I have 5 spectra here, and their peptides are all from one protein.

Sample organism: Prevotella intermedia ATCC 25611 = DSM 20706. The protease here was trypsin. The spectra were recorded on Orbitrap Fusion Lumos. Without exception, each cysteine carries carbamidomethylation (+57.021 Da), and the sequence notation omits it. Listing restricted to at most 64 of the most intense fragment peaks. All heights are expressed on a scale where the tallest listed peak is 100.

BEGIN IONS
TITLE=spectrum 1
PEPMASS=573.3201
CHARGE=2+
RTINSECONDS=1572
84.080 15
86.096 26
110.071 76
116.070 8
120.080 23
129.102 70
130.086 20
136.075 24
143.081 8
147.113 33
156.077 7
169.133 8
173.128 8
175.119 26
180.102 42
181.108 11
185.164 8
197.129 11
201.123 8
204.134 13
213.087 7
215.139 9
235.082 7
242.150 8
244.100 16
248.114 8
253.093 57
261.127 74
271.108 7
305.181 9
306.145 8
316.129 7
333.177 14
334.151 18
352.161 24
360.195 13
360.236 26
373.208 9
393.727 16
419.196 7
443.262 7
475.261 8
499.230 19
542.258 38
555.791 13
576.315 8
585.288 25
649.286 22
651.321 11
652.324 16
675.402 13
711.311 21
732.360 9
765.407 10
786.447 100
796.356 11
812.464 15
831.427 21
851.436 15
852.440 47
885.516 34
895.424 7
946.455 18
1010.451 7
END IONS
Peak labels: 175.119: y1 +R | 360.236: y3 +GK | 475.261: y4 +D | 576.315: y5 +T | 786.447: y7 +PI | 393.727: y7²⁺ | 885.516: y8 +V | 443.262: y8²⁺ | 261.127: b2 +IM(+15.99) | 360.195: b3 +V | 197.129: b2-CH4SO | 84.080: imm. K-NH3 | 86.096: imm. L/I
Best match: IM(+15.99)VPITDGKR (prob. 0.99)

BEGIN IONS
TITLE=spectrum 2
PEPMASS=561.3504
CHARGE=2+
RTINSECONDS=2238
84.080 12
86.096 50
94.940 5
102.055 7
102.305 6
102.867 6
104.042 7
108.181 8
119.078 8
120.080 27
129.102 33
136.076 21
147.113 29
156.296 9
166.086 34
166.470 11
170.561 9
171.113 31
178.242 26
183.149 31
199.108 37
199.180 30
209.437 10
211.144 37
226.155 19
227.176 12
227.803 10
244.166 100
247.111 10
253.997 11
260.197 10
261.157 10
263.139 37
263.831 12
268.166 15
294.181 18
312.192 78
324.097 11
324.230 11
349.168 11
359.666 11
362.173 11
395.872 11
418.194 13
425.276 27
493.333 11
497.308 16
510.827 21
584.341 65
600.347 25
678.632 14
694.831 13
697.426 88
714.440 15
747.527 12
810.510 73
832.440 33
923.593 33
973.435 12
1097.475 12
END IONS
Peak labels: 147.113: y1 +K | 244.166: y2 +P | 497.308: y5 +GPV | 584.341: y6 +S | 697.426: y7 +I | 810.510: y8 +I | 923.593: y9 +L | 510.827: y10²⁺ +P | 199.108: b2 +TP | 312.192: b3 +L | 425.276: b4 +I | 129.102: y1-H2O | 226.155: y2-H2O | 294.181: b3-H2O | 171.113: a2 | 183.149: internal PL-CO | 199.180: internal LI-CO | 211.144: internal PL | 227.176: internal LI | 324.230: internal PLI | 84.080: imm. K-NH3 | 86.096: imm. L/I
Best match: TPLIISGPVPK (prob. 0.99)

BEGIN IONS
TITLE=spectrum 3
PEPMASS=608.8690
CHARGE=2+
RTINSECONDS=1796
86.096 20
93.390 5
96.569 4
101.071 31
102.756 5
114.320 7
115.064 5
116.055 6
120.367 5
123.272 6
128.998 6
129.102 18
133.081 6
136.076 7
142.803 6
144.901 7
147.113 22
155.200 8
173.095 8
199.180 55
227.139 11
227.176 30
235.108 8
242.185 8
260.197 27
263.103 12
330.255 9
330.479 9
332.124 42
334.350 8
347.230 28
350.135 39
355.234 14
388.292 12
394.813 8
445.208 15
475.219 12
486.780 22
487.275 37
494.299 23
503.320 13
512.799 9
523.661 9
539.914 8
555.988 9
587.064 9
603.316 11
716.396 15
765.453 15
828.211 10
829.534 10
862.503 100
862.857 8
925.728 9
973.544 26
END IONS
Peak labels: 147.113: y1 +K | 260.197: y2 +I | 388.292: y3 +K | 503.320: y4 +D | 765.453: y6 +YV | 862.503: y7 +P | 227.176: b2 +LI | 355.234: b3 +Q | 129.102: y1-H2O | 242.185: y2-H2O | 973.544: y8-NH3 | 486.780: y8-H2O²⁺ | 487.275: y8-NH3²⁺ | 199.180: a2 | 475.219: internal PYVD | 603.316: internal PYVDK | 716.396: internal PYVDKI | 86.096: imm. L/I | 101.071: imm. Q | 136.076: imm. Y
Best match: LIQPYVDKIK (prob. 0.99)

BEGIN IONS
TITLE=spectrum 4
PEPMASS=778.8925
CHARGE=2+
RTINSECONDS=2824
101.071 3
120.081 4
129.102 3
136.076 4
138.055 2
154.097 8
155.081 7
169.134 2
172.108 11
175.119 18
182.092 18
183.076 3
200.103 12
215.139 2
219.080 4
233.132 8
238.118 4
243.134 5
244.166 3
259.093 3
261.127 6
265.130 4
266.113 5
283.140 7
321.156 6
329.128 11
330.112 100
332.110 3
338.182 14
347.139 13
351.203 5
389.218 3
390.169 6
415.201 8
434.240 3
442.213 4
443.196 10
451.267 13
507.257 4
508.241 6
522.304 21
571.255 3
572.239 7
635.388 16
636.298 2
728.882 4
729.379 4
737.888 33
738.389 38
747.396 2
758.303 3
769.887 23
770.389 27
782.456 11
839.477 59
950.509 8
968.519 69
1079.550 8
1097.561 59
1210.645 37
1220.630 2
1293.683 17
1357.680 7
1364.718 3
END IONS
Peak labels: 175.119: y1 +R | 338.182: y2 +Y | 451.267: y3 +L | 522.304: y4 +A | 635.388: y5 +L | 782.456: y6 +F | 839.477: y7 +G | 968.519: y8 +E | 1097.561: y9 +E | 1210.645: y10 +L | 1357.680: y11 +M(+15.99) | 200.103: b2 +QA | 347.139: b3 +M(+15.99) | 321.156: y2-NH3 | 434.240: y3-NH3 | 950.509: y8-H2O | 1079.550: y9-H2O | 1293.683: y11-CH4SO | 1364.718: y12-CH4SO | 182.092: b2-H2O | 183.076: b2-NH3 | 283.140: b3-CH4SO | 329.128: b3-H2O | 330.112: b3-NH3 | 442.213: b4-H2O | 443.196: b4-NH3 | 571.255: b5-H2O | 572.239: b5-NH3 | 758.303: b7-NH3 | 101.071: a1 | 172.108: a2 | 769.887: parent-H2O²⁺ | 215.139: internal LE-CO | 219.080: internal AM(+15.99) | 233.132: internal M(+15.99)L-CO | 243.134: internal LE | 259.093: internal EE | 261.127: internal M(+15.99)L | 389.218: internal GFLA | 390.169: internal M(+15.99)LE | 120.081: imm. F | 136.076: imm. Y | 770.389: parent-H2O²⁺+i
Best match: QAM(+15.99)LEEGFLALYR (prob. 0.99)

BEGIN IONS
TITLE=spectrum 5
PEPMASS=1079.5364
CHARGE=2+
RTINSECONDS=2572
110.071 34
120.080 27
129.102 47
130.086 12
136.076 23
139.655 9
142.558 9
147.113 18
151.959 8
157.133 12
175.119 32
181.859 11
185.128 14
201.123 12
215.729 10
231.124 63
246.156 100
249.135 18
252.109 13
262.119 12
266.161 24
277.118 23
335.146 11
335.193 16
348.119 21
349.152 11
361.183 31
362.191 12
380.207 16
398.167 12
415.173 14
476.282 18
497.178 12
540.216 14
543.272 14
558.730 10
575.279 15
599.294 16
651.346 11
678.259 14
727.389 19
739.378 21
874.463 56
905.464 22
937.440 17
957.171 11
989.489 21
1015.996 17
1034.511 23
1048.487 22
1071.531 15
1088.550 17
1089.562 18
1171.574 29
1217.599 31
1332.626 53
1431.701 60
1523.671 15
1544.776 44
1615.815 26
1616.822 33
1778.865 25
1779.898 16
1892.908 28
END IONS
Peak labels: 175.119: y1 +R | 246.156: y2 +A | 361.183: y3 +D | 575.279: y5 +VD | 874.463: y8 +SVL | 989.489: y9 +D | 1088.550: y10 +V | 1217.599: y11 +E | 1332.626: y12 +D | 1431.701: y13 +V | 1544.776: y14 +I | 1615.815: y15 +A | 1778.865: y16 +Y | 1892.908: y17 +N | 266.161: b2 +KH | 380.207: b3 +N | 543.272: b4 +Y | 727.389: b6 +AI | 1071.531: y10-NH3 | 249.135: b2-NH3 | 362.191: b3-H2O | 1779.898: b16-H2O | 157.133: internal AI-CO | 185.128: internal AI | 252.109: internal HN | 349.152: internal NYA | 415.173: internal HNY | 110.071: imm. H | 136.076: imm. Y | 1089.562: y10+i | 1616.822: y15+i
Best match: KHNYAIVDEVDSVLVDDAR (prob. 0.90)

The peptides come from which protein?
Protein translocase subunit SecA (secA, A0A0T7APW0).

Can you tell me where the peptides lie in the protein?
LIQPYVDKIK (21-30), KHNYAIVDEVDSVLVDDAR (293-311), TPLIISGPVPK (312-322), QAMLEEGFLALYR (370-382), IMVPITDGKR (935-944).

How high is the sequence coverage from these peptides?
Together they cover 63 out of 1118 residues (6%).